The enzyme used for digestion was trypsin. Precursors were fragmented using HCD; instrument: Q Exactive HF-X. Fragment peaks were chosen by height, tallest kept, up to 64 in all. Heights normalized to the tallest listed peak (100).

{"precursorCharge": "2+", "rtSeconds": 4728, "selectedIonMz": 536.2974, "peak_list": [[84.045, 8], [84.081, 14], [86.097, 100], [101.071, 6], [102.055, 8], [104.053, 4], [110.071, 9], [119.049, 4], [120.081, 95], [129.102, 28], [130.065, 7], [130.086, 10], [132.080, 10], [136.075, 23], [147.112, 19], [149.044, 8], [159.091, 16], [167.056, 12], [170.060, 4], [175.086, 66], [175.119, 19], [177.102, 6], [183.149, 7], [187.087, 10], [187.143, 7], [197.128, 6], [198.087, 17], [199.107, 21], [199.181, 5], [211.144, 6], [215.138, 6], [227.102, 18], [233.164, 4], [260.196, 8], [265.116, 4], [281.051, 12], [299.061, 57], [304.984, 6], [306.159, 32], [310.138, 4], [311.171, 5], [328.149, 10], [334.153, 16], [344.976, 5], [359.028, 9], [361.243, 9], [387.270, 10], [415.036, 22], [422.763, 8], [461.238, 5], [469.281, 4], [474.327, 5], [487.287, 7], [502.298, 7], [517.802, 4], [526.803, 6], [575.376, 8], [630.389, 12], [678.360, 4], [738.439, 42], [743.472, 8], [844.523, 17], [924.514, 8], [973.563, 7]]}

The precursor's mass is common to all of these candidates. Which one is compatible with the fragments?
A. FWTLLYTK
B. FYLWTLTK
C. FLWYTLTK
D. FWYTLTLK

D, namely FWYTLTLK. How many b and y ions match? 4 for A, 3 for B, 3 for C and 8 for D.

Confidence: 99%
Marked peaks: {"84.081": "imm. K-NH3", "86.097": "imm. L/I", "120.081": "imm. F", "129.102": "y1-H2O+", "130.086": "y1-NH3+", "136.075": "imm. Y", "147.112": "y1+", "159.091": "imm. W", "187.143": "int. TL-CO", "197.128": "int. TL-H2O", "215.138": "int. TL", "260.196": "y2+", "265.116": "int. YT", "306.159": "a2+", "334.153": "b2+", "361.243": "y3+", "474.327": "y4+", "575.376": "y5+", "738.439": "y6+", "924.514": "y7+"}